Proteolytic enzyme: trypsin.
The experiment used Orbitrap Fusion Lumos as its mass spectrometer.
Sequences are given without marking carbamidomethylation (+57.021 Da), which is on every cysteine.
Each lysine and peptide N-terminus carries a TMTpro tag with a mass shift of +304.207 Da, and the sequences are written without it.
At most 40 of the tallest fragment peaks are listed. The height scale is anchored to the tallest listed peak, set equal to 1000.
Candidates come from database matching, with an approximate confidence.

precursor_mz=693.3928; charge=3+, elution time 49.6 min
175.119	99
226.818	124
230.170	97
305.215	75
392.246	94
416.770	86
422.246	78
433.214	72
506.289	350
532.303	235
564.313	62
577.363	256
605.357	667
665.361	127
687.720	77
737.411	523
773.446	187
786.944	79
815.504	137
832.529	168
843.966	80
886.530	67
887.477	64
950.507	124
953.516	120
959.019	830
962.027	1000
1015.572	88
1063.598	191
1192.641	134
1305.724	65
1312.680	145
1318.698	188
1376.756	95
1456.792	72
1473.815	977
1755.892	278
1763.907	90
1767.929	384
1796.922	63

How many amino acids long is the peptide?
Its length is 13 residues.

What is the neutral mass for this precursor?
Evaluating 3 × (m/z − 1.00728) gives 2077.157 Da.

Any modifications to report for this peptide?
Negative.

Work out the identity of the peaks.
175.119 y1 | 832.529 y4 | 416.770 y4²⁺ | 1063.598 y6 | 532.303 y6²⁺ | 1192.641 y7 | 1305.724 y8 | 1376.756 y9 | 1473.815 y10 | 737.411 y10²⁺ | 786.944 y11²⁺ | 843.966 y12²⁺ | 392.246 b1 | 506.289 b2 | 605.357 b3 | 773.446 b5 | 886.530 b6 | 1015.572 b7 | 815.504 y4-NH3 | 1456.792 y10-NH3 | 577.363 a3 | 687.720 precursor-NH3³⁺ | 305.215 intact tag

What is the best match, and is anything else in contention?
SNVPALEACPQKR - 99%

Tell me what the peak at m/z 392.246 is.
The signal at m/z 392.246 corresponds to b1, namely the first residue (S), charge 1+.

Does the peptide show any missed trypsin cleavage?
1 altogether: after K12.

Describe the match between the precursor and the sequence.
Since the calculated m/z is 693.3939, the error works out to -1.6 ppm.

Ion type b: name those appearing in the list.
b1, b2, b3, b5, b6 and b7.